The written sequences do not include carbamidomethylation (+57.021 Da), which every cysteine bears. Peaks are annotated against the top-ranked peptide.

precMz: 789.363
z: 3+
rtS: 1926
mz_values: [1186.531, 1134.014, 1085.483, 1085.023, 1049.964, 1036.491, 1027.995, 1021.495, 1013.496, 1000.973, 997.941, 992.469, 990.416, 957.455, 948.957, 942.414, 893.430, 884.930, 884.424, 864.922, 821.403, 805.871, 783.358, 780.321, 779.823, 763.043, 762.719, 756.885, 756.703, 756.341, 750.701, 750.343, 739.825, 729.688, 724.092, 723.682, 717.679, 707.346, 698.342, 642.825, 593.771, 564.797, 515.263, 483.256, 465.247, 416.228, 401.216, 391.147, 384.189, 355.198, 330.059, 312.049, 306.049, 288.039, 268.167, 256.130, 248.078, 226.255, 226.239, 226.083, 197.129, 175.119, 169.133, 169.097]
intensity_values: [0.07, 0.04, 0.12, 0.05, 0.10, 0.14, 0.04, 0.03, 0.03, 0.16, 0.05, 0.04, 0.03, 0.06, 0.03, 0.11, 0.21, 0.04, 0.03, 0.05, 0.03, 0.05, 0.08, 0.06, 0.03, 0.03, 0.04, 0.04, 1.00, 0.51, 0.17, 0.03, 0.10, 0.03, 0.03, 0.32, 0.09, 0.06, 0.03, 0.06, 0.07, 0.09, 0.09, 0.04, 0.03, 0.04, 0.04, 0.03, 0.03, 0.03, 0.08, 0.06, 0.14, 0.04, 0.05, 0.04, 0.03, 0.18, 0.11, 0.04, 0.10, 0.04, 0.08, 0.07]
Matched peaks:
175.119,y1 +R
416.228,y4 +PGS
515.263,y11++
564.797,y12++ +V
805.871,y16++
942.414,y19++ +GSE
1049.964,y21++ +SQ
1085.483,y22++ +A
1134.014,y23++ +P
756.341,y23+++
197.129,b2 +VP
268.167,b3 +A
355.198,b4 +S
483.256,b5 +Q
642.825,y14-H3PO4++
707.346,y15-H3PO4++
756.885,y16-H3PO4++
821.403,y17-H3PO4++
864.922,y18-H3PO4++
893.430,y19-H3PO4++
957.455,y20-H3PO4++
997.941,y20-NH3++
1000.973,y21-H3PO4++
1036.491,y22-H3PO4++
1085.023,y23-H3PO4++
465.247,b5-H2O
169.133,a2
756.703,p-H3PO4+++
783.358,p-H2O+++
169.097,int PA
256.130,int PAS
384.189,int PASQ
Plausible peptides: {"VPASQGSEVESS[Phospho]VGGGSAQRPGSR": "55%", "VPASQGSEVES[Phospho]SVGGGSAQRPGSR": "40%"}
The peaks do not settle the modification site.
Observed mass: 2365.067 Da

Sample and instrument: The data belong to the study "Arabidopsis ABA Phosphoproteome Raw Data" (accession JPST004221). Organism(s): Arabidopsis thaliana. Experimental condition: strain: Col-0; genotype: wild type; material: shoot; treatment: abscisic acid (ABA); dose: 50 µM; time: 90 min; extract: phosphopeptide enrichment (HAMMOC). Digestion enzyme: trypsin. Acquisition: HCD on Q Exactive.